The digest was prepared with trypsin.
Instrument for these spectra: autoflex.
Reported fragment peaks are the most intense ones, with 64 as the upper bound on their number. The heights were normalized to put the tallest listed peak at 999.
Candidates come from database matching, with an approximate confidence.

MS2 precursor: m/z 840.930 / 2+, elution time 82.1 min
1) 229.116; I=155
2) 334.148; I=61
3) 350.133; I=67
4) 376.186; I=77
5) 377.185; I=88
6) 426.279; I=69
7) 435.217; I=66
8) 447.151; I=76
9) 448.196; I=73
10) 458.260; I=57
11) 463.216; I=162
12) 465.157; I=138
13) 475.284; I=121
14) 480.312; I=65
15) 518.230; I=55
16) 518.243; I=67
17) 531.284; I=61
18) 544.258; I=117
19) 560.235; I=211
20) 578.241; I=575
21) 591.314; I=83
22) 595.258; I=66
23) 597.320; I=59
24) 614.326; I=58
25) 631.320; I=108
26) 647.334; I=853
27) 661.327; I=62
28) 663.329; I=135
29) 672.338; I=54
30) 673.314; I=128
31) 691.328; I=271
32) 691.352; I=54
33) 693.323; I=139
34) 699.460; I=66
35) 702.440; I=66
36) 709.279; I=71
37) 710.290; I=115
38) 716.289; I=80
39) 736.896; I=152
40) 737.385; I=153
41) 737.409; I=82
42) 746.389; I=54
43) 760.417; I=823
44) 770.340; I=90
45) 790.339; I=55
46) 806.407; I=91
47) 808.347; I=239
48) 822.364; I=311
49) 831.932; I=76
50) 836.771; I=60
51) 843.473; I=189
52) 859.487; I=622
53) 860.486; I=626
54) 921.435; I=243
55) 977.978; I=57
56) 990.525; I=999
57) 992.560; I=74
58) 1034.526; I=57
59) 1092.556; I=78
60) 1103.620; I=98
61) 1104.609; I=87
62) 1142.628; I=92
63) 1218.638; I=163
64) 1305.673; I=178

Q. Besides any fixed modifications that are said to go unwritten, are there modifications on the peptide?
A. No, there is none to report.

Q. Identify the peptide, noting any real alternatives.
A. IDFSDIMVLGDINTK [almost certain]

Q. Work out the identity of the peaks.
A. 229.116 -> b2, 350.133 -> int DFS, 376.186 -> b3, 458.260 -> y4-NH3, 463.216 -> b4, 465.157 -> int DFSD, 475.284 -> y4, 560.235 -> b5-H2O, 578.241 -> b5, 647.334 -> y6, 663.329 -> a6, 673.314 -> b6-H2O, 691.328 -> b6, 760.417 -> y7, 822.364 -> b7, 831.932 -> precursor-H2O^2, 859.487 -> y8, 860.486 -> y8 13C, 921.435 -> b8, 990.525 -> y9, 1034.526 -> b9, 1103.620 -> y10, 1218.638 -> y11, 1305.673 -> y12